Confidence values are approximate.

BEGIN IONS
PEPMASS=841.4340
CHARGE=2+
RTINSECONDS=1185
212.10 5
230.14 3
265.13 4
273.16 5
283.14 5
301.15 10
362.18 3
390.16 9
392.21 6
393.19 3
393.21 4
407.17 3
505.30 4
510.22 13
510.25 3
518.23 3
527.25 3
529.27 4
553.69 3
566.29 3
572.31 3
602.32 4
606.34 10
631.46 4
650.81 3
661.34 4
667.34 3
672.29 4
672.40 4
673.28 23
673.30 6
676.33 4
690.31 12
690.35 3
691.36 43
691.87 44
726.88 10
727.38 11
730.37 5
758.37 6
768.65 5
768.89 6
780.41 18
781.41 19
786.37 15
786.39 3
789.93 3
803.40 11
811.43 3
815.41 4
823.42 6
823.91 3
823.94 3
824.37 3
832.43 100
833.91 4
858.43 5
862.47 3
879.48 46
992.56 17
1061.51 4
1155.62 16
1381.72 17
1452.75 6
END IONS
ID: QTAPEYIVSSTISASK 0.99
PTMs: none
Bond coverage: 9 of 15
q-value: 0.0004
Observed mass: 1680.853 Da
Order taken from the database: Q1-T2, P4-E5, S13-K16
Peak assignments:
mz,ion
212.10,b2-H2O
273.16,a3
283.14,b3-H2O
301.15,b3
392.21,y4
505.30,y5
510.22,b5-NH3
527.25,b5
602.32,internal-PEYIV
606.34,y6
672.29,b6-H2O
673.28,b6-NH3
690.31,b6
691.36,y13^2
691.87,y13^2 isotope
726.88,y14^2
727.38,y14^2 isotope
768.89,y15-NH3^2
780.41,y8
786.37,b7-NH3
803.40,b7
832.43,prec-H2O^2
879.48,y9
992.56,y10
1155.62,y11
1381.72,y13
1452.75,y14

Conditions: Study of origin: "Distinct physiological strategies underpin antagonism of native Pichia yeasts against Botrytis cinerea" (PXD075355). Species in the dataset: Pichia kudriavzevii and Pichia kluyveri. The sample: material: cells from culture; treatment: mono-culture. Digestion enzyme: trypsin. Mass spectrometer: timsTOF Pro.